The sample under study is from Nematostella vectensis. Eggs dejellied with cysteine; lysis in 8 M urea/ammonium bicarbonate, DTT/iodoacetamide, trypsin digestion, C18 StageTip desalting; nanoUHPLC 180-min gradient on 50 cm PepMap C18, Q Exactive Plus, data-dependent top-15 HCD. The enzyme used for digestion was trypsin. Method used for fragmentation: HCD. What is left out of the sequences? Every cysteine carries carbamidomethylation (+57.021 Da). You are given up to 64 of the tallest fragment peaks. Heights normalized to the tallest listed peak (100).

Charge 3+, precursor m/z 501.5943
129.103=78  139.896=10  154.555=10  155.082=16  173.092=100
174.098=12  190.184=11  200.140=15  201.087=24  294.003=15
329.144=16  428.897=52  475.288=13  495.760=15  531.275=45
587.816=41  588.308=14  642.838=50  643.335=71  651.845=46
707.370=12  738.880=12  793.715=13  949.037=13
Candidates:
1. AEQIAKEEEEKAK (prob. 90%)
Theoretical neutral mass: 1501.7624 Da | Precursor mass error: -0.9 ppm | Matched intensity: 75% | Bonds covered: 5 of 12 | From protein: U6 snRNA-associated Sm-like protein LSm1 (LSM1, A7RYM0) | Organism: Nematostella vectensis | Neutral mass: 1501.761 Da
Interpreted peaks:
- y1-H2O, 129.103
- a2, 173.092
- a2 isotope, 174.098
- y2-H2O, 200.140
- b2, 201.087
- b3, 329.144
- y4, 475.288
- y8++, 495.760
- y9++, 531.275
- y10++, 587.816
- y11-H2O++, 642.838
- y11-NH3++, 643.335
- y11++, 651.845